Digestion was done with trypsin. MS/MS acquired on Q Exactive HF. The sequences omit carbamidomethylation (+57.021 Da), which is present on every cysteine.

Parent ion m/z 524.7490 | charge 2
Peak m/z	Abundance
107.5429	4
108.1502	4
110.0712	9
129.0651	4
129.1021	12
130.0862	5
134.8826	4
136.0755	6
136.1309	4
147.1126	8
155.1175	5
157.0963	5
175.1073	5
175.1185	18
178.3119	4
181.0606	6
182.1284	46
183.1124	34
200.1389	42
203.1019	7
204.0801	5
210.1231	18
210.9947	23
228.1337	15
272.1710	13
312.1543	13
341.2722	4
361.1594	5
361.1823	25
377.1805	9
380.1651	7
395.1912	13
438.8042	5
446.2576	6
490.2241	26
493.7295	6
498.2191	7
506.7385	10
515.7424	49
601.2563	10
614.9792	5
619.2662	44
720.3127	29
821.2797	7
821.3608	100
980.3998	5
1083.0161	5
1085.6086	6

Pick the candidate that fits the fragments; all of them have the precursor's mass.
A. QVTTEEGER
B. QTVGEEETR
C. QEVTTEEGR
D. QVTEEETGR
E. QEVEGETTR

It is A, QVTTEEGER.

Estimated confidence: very strong, 99%
Peak labels:
y(7) 821.36
precursor-H2O++ 515.74
y(5) 619.27
a(2) 200.14
y(6) 720.31
y(4) 490.22
y(3) 361.18
b(2)-H2O 210.12
y(1) 175.12
b(2) 228.13
b(3)-NH3 312.15
y(5)-H2O 601.26
int TT 203.10
int TT-CO 175.11